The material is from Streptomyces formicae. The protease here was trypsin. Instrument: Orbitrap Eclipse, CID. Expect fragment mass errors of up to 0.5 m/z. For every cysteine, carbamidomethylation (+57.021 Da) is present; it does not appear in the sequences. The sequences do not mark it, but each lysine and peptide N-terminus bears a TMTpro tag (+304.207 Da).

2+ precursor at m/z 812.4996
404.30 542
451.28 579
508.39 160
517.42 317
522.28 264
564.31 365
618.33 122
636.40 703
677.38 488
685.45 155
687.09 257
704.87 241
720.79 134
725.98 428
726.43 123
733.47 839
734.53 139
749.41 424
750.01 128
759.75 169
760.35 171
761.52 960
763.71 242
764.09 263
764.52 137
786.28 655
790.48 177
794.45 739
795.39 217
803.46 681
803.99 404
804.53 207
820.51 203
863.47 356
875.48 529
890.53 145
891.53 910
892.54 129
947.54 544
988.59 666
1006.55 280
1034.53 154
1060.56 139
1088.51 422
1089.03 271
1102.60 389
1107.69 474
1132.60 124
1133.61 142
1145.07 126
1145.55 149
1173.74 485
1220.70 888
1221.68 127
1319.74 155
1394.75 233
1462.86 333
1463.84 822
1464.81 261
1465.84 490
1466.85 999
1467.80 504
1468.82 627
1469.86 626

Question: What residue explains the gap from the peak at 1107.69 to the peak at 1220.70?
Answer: Delta = 113.01; match: leucine or isoleucine (L/I) (residue mass 113.08).

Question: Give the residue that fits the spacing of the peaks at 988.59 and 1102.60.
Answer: The gap comes to 114.01. The residue that fits is asparagine (N), residue mass 114.04.

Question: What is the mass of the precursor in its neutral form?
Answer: 1622.985 Da, from (m/z − 1.00728) × 2.

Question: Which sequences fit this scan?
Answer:
1) VLTDAAINAK [99%]

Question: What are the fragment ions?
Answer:
y6+ 891.53
y9+ 1220.70
b4+ 733.47
y3+ 636.40
prec-H2O++ 803.46
b7+ 988.59
y1+ 451.28
b1+ 404.30
b6+ 875.48
b9+ 1173.74
y8+ 1107.69
y4+ 749.41
b8+ 1102.60
b2+ 517.42
y7+ 1006.55
y2+ 522.28
y5+ 820.51
b4+ 13C 734.53
y6+ 13C 892.54
y9+ 13C 1221.68
b3+ or y3-H2O+ 618.33

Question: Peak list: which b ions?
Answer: b1, b2, b4, b6, b7, b8 and b9.

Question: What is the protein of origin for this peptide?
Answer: DNA-directed RNA polymerase subunit beta' (rpoC, A0ABY3WDV2), residues 1220 to 1229.

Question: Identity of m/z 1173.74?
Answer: The peak at m/z 1173.74 is the ion b9+, which here means the first 9 residues (VLTDAAINA), charge 1+.